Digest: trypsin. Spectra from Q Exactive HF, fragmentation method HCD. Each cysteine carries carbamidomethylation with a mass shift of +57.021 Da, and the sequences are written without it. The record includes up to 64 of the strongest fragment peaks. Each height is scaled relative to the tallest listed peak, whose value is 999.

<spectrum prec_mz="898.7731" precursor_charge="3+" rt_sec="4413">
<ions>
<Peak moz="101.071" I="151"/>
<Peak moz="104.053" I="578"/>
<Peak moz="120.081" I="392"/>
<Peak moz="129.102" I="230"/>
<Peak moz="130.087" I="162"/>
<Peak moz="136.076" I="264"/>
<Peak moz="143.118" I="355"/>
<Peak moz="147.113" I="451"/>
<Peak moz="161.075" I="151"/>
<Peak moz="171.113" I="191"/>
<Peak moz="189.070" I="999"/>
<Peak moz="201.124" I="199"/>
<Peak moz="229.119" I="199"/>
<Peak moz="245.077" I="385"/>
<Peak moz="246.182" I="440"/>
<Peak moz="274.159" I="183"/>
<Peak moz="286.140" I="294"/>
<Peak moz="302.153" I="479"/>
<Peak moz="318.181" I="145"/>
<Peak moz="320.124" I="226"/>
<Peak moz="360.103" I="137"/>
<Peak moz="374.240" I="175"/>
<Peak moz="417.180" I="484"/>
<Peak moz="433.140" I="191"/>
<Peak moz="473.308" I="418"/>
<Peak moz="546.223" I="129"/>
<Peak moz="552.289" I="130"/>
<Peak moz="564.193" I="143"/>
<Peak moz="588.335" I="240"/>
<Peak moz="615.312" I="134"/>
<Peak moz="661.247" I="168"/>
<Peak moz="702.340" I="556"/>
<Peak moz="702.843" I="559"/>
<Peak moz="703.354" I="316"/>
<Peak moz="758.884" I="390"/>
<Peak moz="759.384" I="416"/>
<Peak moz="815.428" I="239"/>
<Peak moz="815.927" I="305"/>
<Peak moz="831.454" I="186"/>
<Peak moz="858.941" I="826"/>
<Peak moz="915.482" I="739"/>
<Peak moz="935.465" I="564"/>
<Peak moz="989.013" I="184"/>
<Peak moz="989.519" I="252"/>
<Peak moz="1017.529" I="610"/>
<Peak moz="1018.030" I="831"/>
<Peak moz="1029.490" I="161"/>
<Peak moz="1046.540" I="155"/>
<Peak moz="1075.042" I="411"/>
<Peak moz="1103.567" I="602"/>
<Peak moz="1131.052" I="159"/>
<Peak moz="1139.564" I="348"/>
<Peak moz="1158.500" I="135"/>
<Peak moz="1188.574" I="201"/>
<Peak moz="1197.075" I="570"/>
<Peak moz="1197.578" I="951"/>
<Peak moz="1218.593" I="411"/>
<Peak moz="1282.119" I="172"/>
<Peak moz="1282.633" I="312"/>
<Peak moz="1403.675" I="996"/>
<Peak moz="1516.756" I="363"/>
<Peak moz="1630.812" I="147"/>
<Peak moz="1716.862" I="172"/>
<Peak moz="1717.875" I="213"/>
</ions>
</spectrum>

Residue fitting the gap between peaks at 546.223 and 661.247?
That is a gap of 115.024, so it matches aspartate (D) (residue mass 115.027).

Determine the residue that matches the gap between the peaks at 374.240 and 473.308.
Gap of 99.068 observed, consistent with residue mass 99.068 for valine (V).

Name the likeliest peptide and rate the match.
MGIDEDGFLSLLGQDGSQKDDVQVK
Conf.: 99%

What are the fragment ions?
101.07 (imm(Q)), 104.05 (imm(M)), 120.08 (imm(F)), 129.10 (y1-H2O), 130.09 (y1-NH3), 143.12 (internal GI-CO), 147.11 (y1), 161.08 (a2), 171.11 (internal GI), 189.07 (b2), 201.12 (internal LS), 229.12 (internal ID), 245.08 (internal DE), 246.18 (y2), 274.16 (a3), 286.14 (internal GID), 302.15 (b3), 318.18 (internal GFL), 320.12 (internal DGF), 360.10 (internal DED), 374.24 (y3), 417.18 (b4), 473.31 (y4), 546.22 (b5), 552.29 (y10^2), 588.34 (y5), 661.25 (b6), 702.34 (y13^2), 702.84 (y13^2 13C), 758.88 (y14^2), 759.38 (y14^2 13C), 815.43 (y15^2), 815.93 (y15^2 13C), 831.45 (y7), 858.94 (y16^2), 915.48 (y17^2), 989.01 (y18^2), 989.52 (y18^2 13C), 1017.53 (y19^2), 1018.03 (y19^2 13C), 1046.54 (y9), 1075.04 (y20^2), 1103.57 (y10), 1131.05 (y21-NH3^2), 1139.56 (y21^2), 1188.57 (y22-NH3^2), 1197.08 (y22^2), 1197.58 (y22^2 13C), 1218.59 (y11), 1282.12 (y24^2), 1403.68 (y13), 1516.76 (y14), 1716.86 (y16), 1717.88 (y16 13C)

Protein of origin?
Eukaryotic translation initiation factor 5A (LOC116291404, A0A6P8HHL6, Actinia tenebrosa), residues 90 to 114.